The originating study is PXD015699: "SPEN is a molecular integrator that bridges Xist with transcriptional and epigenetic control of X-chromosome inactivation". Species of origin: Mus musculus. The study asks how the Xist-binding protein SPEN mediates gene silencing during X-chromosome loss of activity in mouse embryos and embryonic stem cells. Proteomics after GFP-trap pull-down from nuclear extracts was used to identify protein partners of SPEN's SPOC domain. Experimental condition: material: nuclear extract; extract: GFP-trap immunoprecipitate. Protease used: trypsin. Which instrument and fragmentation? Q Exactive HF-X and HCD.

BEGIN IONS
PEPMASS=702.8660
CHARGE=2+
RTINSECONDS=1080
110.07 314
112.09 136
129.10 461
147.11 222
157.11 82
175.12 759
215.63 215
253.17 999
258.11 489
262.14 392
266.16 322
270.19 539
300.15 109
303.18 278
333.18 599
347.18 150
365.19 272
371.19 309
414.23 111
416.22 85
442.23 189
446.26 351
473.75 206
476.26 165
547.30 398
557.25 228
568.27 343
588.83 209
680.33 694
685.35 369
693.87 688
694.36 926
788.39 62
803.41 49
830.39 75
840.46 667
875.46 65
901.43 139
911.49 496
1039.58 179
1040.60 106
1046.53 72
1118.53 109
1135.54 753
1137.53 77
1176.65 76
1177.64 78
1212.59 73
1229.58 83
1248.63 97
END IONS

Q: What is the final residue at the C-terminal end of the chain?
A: Arginine, R.

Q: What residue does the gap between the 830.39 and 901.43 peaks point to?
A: Here the gap is 71.04, a match for alanine (A) with its residue mass of 71.04.

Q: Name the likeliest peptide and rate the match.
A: LRPHAYHNGPSR (prob. 0.99)

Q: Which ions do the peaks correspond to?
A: 110.07 H immonium; 112.09 R-NH3 immonium; 157.11 y1-H2O; 175.12 y1; 253.17 b2-NH3; 270.19 b2; 416.22 y4; 568.27 y10²⁺; 694.36 parent-NH3²⁺; 830.39 y7; 875.46 b7; 901.43 y8; 1046.53 b9; 1135.54 y10; 1212.59 b11-H2O